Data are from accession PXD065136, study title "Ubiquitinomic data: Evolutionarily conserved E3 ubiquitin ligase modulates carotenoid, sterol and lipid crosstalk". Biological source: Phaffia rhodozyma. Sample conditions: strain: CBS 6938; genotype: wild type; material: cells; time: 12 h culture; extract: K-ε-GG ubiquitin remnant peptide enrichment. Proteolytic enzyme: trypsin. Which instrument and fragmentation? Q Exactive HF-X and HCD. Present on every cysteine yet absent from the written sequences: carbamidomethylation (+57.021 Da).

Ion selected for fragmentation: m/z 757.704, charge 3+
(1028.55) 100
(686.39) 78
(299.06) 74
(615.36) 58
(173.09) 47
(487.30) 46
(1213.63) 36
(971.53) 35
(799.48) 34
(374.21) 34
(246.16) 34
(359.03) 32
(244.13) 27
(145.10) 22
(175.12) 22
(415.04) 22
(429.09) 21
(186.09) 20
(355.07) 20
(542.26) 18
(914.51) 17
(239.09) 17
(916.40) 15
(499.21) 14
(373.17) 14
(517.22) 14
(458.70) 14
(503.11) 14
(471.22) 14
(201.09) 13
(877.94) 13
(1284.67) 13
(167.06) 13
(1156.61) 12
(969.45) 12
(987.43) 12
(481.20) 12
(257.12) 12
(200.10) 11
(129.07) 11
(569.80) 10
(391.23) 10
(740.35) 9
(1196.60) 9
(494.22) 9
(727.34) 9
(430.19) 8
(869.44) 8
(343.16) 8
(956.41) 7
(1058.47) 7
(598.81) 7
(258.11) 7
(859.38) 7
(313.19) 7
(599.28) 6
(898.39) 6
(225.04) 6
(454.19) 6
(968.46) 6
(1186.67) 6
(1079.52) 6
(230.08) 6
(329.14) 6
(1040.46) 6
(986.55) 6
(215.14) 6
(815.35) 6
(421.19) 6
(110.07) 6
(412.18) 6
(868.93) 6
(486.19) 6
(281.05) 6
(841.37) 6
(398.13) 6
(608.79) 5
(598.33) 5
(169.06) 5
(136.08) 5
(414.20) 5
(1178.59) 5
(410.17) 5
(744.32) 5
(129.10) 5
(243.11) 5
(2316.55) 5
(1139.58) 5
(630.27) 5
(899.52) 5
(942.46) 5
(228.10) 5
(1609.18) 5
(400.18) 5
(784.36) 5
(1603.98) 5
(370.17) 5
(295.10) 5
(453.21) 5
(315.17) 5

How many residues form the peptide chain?
25 residues in total.

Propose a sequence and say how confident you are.
TAAEGSPSSAGAAGQGGDLAQLQAR [99%]

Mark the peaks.
129.07	internal AG
145.10	a(2)
173.09	b(2)
175.12	y(1)
186.09	internal GQ
200.10	internal AQ
201.09	internal AE
230.08	internal GGD
243.11	internal GQG
244.13	b(3)
246.16	y(2)
257.12	internal AGQ
258.11	internal AEG
313.19	internal LAQ
329.14	internal AAEG
343.16	internal PSSA
373.17	b(4)
374.21	y(3)
400.18	internal PSSAG
412.18	b(5)-H2O
430.19	b(5)
471.22	internal PSSAGA
487.30	y(4)
499.21	b(6)-H2O
517.22	b(6)
569.80	y(11)-H2O++
598.33	y(5)-NH3
598.81	y(12)-NH3++
615.36	y(5)
686.39	y(6)
799.48	y(7)
841.37	b(10)-H2O
859.38	b(10)
868.93	y(19)-H2O++
869.44	y(19)-H2O++ iso1
877.94	y(19)++
898.39	b(11)-H2O
914.51	y(8)
916.40	b(11)
971.53	y(9)
987.43	b(12)
1028.55	y(10)
1040.46	b(13)-H2O
1058.47	b(13)
1139.58	y(11)-NH3
1156.61	y(11)
1196.60	y(12)-NH3
1213.63	y(12)
1284.67	y(13)